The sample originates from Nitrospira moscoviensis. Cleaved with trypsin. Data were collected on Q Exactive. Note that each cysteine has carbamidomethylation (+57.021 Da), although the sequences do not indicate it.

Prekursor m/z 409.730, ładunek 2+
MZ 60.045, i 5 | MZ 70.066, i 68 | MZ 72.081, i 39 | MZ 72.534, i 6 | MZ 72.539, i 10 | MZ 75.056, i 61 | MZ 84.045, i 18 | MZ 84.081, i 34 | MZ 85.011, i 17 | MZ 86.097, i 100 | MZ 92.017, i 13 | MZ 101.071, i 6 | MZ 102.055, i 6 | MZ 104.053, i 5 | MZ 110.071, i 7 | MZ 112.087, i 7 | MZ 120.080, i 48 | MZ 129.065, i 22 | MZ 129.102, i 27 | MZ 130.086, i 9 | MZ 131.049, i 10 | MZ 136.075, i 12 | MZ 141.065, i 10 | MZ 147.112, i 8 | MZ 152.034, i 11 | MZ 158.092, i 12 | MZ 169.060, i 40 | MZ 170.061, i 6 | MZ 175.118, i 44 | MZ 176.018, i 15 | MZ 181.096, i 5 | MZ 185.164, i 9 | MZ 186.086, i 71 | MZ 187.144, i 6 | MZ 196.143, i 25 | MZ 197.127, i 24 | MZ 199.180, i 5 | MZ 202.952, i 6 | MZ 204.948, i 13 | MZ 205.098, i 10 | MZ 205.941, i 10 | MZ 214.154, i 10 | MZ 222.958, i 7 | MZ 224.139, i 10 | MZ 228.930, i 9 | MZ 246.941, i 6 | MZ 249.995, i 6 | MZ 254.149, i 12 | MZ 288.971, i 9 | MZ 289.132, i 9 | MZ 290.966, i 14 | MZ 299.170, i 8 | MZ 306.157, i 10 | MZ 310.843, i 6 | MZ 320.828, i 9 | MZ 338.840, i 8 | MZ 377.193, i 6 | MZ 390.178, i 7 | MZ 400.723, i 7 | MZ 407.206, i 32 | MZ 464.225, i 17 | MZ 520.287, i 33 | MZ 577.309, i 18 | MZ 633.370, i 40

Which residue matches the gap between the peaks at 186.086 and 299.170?
Gap 113.084: leucine or isoleucine (L/I), residue mass 113.084.

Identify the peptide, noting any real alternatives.
GQLLTMR, near certain

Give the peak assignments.
84.045 immonium Q-17, 86.097 immonium L/I, 101.071 immonium Q, 104.053 immonium M, 112.087 immonium R-17, 158.092 a2, 169.060 b2-17, 170.061 b2-17 iso1, 175.118 y1, 186.086 b2, 289.132 y2-17, 299.170 b3, 306.157 y2, 390.178 y3-17, 400.723 parent-18^2+, 407.206 y3, 520.287 y4, 633.370 y5

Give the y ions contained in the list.
y1, y2, y3, y4 and y5.